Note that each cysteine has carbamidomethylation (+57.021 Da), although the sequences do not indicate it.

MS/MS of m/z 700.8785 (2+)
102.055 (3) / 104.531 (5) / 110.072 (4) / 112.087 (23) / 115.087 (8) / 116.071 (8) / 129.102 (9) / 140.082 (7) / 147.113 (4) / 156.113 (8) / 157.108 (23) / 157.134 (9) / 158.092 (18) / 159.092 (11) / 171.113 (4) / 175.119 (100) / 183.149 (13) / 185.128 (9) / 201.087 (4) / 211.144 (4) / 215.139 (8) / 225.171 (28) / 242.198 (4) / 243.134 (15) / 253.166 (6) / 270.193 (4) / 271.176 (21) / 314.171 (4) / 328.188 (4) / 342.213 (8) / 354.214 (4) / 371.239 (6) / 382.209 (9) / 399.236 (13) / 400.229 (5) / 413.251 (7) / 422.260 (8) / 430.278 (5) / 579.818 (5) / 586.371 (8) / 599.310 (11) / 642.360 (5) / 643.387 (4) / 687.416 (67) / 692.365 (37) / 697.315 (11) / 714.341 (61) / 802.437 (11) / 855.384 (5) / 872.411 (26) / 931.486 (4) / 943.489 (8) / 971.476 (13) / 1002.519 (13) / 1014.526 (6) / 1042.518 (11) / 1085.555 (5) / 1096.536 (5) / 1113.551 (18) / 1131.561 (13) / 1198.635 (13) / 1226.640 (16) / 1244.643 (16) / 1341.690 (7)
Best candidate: RIEAEDTGVAALR 99%
Modified residues: none
Monoisotopic mass: 1399.7419 Da
Cleavages seen: 12 of 12
Precursor neutral mass: 1399.742 Da
Residues the ladder does not order: none
What each peak is: imm. E (102.055), imm. R-NH3 (112.087), y1-H2O (157.108), internal-AL-CO (157.134), y1-NH3 (158.092), internal-VA (171.113), y1 (175.119), internal-AL (185.128), internal-EA (201.087), internal-IE-CO (215.139), a2 (242.198), internal-IE (243.134), b2-NH3 (253.166), b2 (270.193), y2-NH3 (271.176), internal-IEA (314.171), y3-NH3 (342.213), a3 (371.239), b3-NH3 (382.209), b3 (399.236), y4-NH3 (413.251), y4 (430.278), y6 (586.371), b5 (599.310), y7 (687.416), parent-NH3++ (692.365), b6-NH3 (697.315), b6 (714.341), y8 (802.437), b8-NH3 (855.384), b8 (872.411), y9 (931.486), a9 (943.489), b9 (971.476), y10 (1002.519), a10 (1014.526), b10 (1042.518), a11 (1085.555), b11-NH3 (1096.536), b11 (1113.551), y11 (1131.561), b12 (1226.640), y12 (1244.643)

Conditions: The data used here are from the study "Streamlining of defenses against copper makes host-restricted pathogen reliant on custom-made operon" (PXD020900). The origin of the sample is Bordetella bronchiseptica. Proteolysis was carried out with trypsin. The peptides were measured on Q Exactive.